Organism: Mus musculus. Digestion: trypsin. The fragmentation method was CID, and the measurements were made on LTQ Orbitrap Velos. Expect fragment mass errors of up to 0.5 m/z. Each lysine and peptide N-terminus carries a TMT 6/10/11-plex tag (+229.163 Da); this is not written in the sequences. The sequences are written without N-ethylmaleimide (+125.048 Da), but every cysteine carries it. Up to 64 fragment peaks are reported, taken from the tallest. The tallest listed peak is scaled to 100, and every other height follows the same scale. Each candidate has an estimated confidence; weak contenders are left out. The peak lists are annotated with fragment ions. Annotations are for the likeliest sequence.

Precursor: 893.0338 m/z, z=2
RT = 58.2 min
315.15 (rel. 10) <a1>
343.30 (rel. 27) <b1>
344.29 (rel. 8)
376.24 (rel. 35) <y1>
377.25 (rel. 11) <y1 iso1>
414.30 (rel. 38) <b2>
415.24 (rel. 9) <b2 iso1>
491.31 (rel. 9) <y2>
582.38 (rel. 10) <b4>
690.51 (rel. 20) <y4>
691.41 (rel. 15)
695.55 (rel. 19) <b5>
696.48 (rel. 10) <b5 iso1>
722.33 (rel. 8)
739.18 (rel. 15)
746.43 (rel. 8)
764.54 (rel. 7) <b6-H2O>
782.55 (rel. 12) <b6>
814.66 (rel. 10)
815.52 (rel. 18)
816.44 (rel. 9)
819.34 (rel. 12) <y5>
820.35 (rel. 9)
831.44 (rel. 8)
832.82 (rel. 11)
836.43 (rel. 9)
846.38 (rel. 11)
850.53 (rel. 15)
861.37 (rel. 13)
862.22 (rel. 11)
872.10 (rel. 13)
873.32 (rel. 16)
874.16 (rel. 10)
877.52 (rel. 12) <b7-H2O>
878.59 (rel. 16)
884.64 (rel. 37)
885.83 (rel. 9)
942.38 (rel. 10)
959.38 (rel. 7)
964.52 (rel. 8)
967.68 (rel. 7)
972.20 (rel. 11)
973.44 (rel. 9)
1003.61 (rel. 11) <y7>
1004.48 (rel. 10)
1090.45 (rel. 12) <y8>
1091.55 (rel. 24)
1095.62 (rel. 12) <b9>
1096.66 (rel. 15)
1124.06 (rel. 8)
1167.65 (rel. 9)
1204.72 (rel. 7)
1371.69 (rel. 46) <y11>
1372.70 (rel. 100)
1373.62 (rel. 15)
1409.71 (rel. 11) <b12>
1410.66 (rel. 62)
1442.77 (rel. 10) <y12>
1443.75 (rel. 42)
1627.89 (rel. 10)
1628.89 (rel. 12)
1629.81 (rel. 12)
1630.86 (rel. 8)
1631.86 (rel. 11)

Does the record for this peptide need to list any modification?
Nope.

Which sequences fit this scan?
IAPALSIAEAQDK (99%)